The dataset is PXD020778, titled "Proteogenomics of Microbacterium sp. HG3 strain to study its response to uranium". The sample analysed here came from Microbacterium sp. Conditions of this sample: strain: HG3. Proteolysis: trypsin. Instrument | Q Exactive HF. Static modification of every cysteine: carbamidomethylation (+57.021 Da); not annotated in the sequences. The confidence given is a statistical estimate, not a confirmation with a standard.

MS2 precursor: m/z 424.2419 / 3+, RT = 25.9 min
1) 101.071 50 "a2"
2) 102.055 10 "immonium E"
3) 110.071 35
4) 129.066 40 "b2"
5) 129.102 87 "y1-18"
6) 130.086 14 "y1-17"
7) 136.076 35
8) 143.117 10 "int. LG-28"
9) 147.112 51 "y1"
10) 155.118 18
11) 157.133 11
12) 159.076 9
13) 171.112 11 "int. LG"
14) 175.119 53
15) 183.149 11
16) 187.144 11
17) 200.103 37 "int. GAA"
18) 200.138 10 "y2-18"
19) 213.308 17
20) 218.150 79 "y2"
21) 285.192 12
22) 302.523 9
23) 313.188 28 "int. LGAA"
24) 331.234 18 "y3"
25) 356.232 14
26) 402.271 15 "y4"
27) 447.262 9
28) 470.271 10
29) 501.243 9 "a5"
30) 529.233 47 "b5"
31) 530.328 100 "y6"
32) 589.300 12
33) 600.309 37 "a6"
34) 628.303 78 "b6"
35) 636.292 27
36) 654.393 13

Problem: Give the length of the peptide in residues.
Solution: The peptide is 13 residues long.

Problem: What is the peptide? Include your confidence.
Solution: GADREVLGAAIAK, probability 0.99